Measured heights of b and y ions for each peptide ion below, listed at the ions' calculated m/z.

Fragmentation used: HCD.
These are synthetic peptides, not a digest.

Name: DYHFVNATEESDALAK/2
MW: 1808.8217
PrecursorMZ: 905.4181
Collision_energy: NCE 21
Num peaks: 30
147.113 6 y1
218.150 10 y2
331.234 5 y3
402.271 11 y4
416.156 53 b3
563.225 43 b4
604.330 5 y6
662.293 41 b5
704.786 3 b12²⁺
733.373 7 y7
740.305 9 b13²⁺
766.373 100 y14²⁺
776.336 14 b6
796.847 7 b14²⁺
832.365 6 b15²⁺
847.373 16 b7
847.905 58 y15²⁺
862.415 10 y8
948.421 4 b8
963.463 20 y9
1034.500 14 y10
1077.464 3 b9
1148.543 59 y11
1206.506 7 b10
1247.611 44 y12
1394.680 44 y13
1408.565 9 b12
1479.602 6 b13
1592.686 9 b14
1663.724 7 b15

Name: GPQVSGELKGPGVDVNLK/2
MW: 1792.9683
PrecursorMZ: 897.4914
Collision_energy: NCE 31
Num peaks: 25
147.113 10 y1
155.081 3 b2
260.197 11 y2
283.140 25 b3
374.240 10 y3
382.208 9 b4
469.241 9 b5
473.308 22 y4
588.335 12 y5
655.305 4 b7
706.891 5 y14²⁺
756.425 4 y15²⁺
768.389 14 b8
824.439 5 b17²⁺
841.478 15 y8
896.484 5 b9
898.499 100 y9
953.505 11 b10
1026.594 23 y10
1139.678 12 y11
1268.721 3 y12
1321.675 5 b14
1325.742 12 y13
1412.774 19 y14
1511.843 4 y15

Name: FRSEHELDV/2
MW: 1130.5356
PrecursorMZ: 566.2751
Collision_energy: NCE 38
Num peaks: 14
118.086 7 y1
233.113 15 y2
304.177 5 b2
306.653 2 y5²⁺
329.159 100 b5²⁺
393.680 98 b6²⁺
450.222 13 b7²⁺
507.736 23 b8²⁺
520.251 53 b4
612.299 4 y5
657.310 88 b5
786.353 45 b6
899.437 2 b7
1014.464 7 b8

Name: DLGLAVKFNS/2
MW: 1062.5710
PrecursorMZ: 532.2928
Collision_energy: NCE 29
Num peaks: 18
106.050 5 y1
220.093 4 y2
229.118 54 b2
286.140 100 b3
333.184 1 y6²⁺
367.161 4 y3
389.727 1 y7²⁺
399.224 18 b4
470.261 13 b5
479.771 3 b9²⁺
495.256 36 y4
569.329 4 b6
594.325 37 y5
665.362 85 y6
778.446 13 y7
835.467 68 y8
844.493 6 b8
958.536 5 b9

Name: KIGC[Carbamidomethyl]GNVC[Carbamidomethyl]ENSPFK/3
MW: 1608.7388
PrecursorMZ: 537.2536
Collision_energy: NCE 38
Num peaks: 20
147.113 30 y1
230.123 3 b4²⁺
242.186 11 b2
294.181 29 y2
299.208 6 b3
315.655 4 b6²⁺
365.189 6 b7²⁺
391.234 100 y3
441.195 4 y7²⁺
459.238 13 b4
478.266 38 y4
516.260 14 b5
592.309 38 y5
630.303 59 b6
721.352 53 y6
729.371 26 b7
732.324 1 b13²⁺
881.382 57 y7
889.402 2 b8
980.451 5 y8

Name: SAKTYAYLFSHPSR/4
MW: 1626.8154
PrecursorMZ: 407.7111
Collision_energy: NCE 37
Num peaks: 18
159.076 6 b2
175.119 24 y1
180.106 2 y3²⁺
248.635 23 y4²⁺
262.151 14 y2
287.171 4 b3
292.151 12 y5²⁺
359.204 100 y3
365.685 15 y6²⁺
388.219 6 b4
422.227 4 y7²⁺
496.263 22 y4
551.282 10 b5
583.295 54 y5
622.320 11 b6
730.363 36 y6
843.447 10 y7
1077.548 2 y9

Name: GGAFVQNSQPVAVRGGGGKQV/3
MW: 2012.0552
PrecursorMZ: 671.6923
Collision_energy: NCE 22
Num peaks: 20
186.087 6 b3
246.145 2 y2
333.156 24 b4
379.717 4 y8²⁺
429.251 4 y9²⁺
432.224 35 b5
464.770 8 y10²⁺
560.283 11 b6
562.830 33 y12²⁺
626.860 10 y13²⁺
670.376 30 y14²⁺
674.326 5 b7
727.397 54 y15²⁺
761.358 2 b8
791.426 100 y16²⁺
840.961 47 y17²⁺
884.466 4 b19²⁺
889.416 4 b9
914.495 6 y18²⁺
1124.653 2 y12

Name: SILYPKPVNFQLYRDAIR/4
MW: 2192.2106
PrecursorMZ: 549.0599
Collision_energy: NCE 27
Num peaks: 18
175.119 2 y1
201.123 30 b2
314.207 11 b3
359.240 2 y3
477.271 1 b4
497.940 4 y12³⁺
517.791 2 y8²⁺
540.639 9 y13³⁺
572.990 70 y14³⁺
573.991 7 b14³⁺
591.325 2 y9²⁺
627.344 51 y15³⁺
648.346 4 y10²⁺
665.039 100 y16³⁺
746.407 72 y12²⁺
810.454 5 y13²⁺
858.981 39 y14²⁺
860.483 4 b14²⁺

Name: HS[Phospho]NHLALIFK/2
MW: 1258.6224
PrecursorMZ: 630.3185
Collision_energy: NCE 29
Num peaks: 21
147.113 31 y1
294.181 100 y2
305.065 7 b2
370.647 17 b6²⁺
407.265 20 y3
427.189 39 b7²⁺
483.731 14 b8²⁺
520.349 9 y4
556.166 3 b4
557.266 3 b9²⁺
561.789 5 y9²⁺
591.386 14 y5
669.250 3 b5
704.471 9 y6
740.288 6 b6
841.529 13 y7
853.372 18 b7
955.572 10 y8
966.456 19 b8
1113.524 6 b9
1122.571 5 y9

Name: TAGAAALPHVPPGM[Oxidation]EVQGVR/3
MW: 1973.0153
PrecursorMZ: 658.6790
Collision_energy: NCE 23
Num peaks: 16
173.092 29 b2
230.114 19 b3
301.151 19 b4
372.188 10 b5
443.225 3 b6
445.248 3 b10²⁺
543.274 39 y10²⁺
556.309 6 b7
709.864 61 y13²⁺
766.406 23 y14²⁺
801.925 52 y15²⁺
837.443 58 y16²⁺
872.962 16 y17²⁺
889.489 10 b10
901.473 100 y18²⁺
1085.541 32 y10

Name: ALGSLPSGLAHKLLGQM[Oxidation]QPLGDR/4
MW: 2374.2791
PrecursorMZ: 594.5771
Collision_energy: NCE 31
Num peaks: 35
175.119 15 y1
185.128 37 b2
242.150 6 b3
279.156 6 y5²⁺
329.182 6 b4
347.167 8 y3
416.703 3 y7²⁺
460.251 5 y4
480.732 1 y8²⁺
509.243 1 y9²⁺
557.304 66 y5
565.785 2 y10²⁺
583.986 2 y16³⁺
612.996 7 y17³⁺
626.351 2 b7
645.347 100 y18³⁺
683.042 13 y19³⁺
683.372 14 b8
685.363 13 y6
686.374 9 y12²⁺
731.060 13 y21³⁺
754.904 14 y13²⁺
790.422 13 y14²⁺
832.398 6 y7
846.964 6 y15²⁺
875.475 10 y16²⁺
918.991 18 y17²⁺
958.525 5 b19²⁺
960.457 2 y8
967.517 61 y18²⁺
1017.478 13 y9
1130.562 5 y10
1243.646 6 y11
1371.741 1 y12
1508.800 1 y13

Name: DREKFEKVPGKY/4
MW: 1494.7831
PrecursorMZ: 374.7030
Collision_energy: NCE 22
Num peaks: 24
182.081 4 y1
232.629 88 y4²⁺
265.140 1 b4²⁺
272.135 2 b2
282.163 7 y5²⁺
310.176 8 y2
311.831 3 b7³⁺
323.180 5 y8³⁺
338.674 5 b5²⁺
344.854 74 b8³⁺
365.878 2 y9³⁺
367.198 16 y3
377.205 6 b9³⁺
401.178 5 b3
403.196 4 b6²⁺
410.732 3 y7²⁺
438.910 7 b11³⁺
464.250 100 y4
467.243 89 b7²⁺
484.266 9 y8²⁺
516.777 35 b8²⁺
529.273 6 b4
563.319 2 y5
805.384 5 b6

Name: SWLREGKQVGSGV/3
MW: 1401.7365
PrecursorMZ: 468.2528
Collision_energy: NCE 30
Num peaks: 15
274.119 48 b2
319.161 27 y4
387.203 8 b3
493.264 45 b8²⁺
542.799 80 b9²⁺
543.304 62 b4
571.309 40 b10²⁺
614.825 20 b11²⁺
643.336 100 b12²⁺
672.346 10 b5
729.368 10 b6
857.463 38 b7
985.521 32 b8
1084.590 5 b9
1141.611 5 b10